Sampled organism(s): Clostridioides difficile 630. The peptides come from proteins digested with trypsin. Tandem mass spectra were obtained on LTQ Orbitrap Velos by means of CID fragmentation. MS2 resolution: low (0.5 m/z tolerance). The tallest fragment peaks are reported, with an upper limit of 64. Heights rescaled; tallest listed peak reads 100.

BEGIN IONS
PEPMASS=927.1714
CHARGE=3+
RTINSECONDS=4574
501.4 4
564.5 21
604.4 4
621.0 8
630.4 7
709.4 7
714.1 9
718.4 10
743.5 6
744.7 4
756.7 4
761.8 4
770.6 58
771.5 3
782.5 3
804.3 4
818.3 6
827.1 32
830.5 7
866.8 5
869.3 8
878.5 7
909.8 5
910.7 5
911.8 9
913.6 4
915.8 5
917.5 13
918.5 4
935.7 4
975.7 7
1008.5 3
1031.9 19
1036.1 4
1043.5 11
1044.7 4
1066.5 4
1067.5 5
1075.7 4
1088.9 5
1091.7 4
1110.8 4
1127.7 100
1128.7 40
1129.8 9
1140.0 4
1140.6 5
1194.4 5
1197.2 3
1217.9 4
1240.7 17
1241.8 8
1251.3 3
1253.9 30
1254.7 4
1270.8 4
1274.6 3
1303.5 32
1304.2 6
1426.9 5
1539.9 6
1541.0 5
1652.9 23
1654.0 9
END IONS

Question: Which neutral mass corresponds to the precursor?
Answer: 2778.492 Da. Working: subtract the proton mass 1.00728 from the m/z, then multiply by 3.

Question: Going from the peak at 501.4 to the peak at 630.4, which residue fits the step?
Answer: The step is 129.0; glutamate (E) has residue mass 129.0 and matches it.

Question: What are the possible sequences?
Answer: VIYIDNPNNPTGQIIPLSSIENIVR
How sure: 99%
Other contenders: none found

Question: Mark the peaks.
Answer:
1127.7 y10
770.6 b14++
1128.7 y10 isotope
827.1 b15++
1303.5 b24++
1253.9 b23++
1652.9 b15
564.5 y10++
1031.9 y19++
1240.7 y11
917.5 y8
1043.5 b9
718.4 b6
1654.0 b15 isotope
714.1 b13++
1241.8 y11 isotope
621.0 y11++
975.7 b18++
630.4 y5
830.5 y7
1539.9 b14
743.5 y6
1541.0 b14 isotope
1140.6 b10
918.5 y8 isotope
1044.7 b9 isotope
1075.7 b20++
501.4 y4
604.4 b5
1197.2 b22++

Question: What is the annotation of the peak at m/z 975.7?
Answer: m/z 975.7, ion b18++, the first 18 residues (VIYIDNPNNPTGQIIPLS), charge 2+.

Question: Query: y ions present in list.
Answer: y4, y5, y6, y7, y8, y10, y11 and y19.